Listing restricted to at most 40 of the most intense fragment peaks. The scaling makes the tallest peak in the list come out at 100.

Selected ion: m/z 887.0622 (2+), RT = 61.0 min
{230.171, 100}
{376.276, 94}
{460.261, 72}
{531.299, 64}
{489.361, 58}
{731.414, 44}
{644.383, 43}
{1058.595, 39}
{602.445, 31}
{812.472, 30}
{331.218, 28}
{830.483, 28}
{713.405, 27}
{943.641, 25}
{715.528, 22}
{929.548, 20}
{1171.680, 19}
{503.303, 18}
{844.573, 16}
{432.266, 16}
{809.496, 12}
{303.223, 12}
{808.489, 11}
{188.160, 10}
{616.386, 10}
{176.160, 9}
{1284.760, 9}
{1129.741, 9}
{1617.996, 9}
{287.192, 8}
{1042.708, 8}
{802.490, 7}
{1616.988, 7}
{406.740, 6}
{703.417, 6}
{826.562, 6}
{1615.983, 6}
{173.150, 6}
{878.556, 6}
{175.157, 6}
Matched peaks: 376.28 -> y1 +K[TMT6plex]; 489.36 -> y2 +L; 602.45 -> y3 +L; 715.53 -> y4 +L; 844.57 -> y5 +E; 943.64 -> y6 +V; 1042.71 -> y7 +V; 1129.74 -> y8 +S; 331.22 -> b1 +[TMT6plex]-T; 460.26 -> b2 +E; 531.30 -> b3 +A; 644.38 -> b4 +L; 731.41 -> b5 +S; 830.48 -> b6 +V; 929.55 -> b7 +V; 1058.60 -> b8 +E; 1171.68 -> b9 +L; 1284.76 -> b10 +L; 826.56 -> y5-H2O; 713.41 -> b5-H2O; 812.47 -> b6-H2O; 303.22 -> a1; 432.27 -> a2; 503.30 -> a3; 616.39 -> a4; 703.42 -> a5; 802.49 -> a6; 878.56 -> p-NH3^2+; 230.17 -> whole tag
Peptide: [TMT6plex]-TEALSVVELLLK[TMT6plex] (confidence 0.99)
Modified residues: a TMT 6/10/11-plex tag on the N-terminus and a TMT 6/10/11-plex tag on K12; Theoretical neutral mass: 1772.1065 Da; Precursor mass error: +1.9 ppm; Explained intensity: 90%; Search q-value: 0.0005; Organism: Mus musculus; Precursor neutral mass: 1772.110 Da

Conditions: The sample was prepared from Mus musculus. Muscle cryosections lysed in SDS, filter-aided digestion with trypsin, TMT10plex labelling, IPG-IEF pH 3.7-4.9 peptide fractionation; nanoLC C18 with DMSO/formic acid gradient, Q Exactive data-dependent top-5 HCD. Experimental condition: strain: C57BL/6 background; material: tibialis anterior muscle; health: mixed: healthy and Duchenne muscular dystrophy models; multiplexed genotypes: wild type, mdx, mdx52 (3 mice each); fraction: IEF fraction 49. Digestion protease: trypsin. Acquisition: HCD on Q Exactive.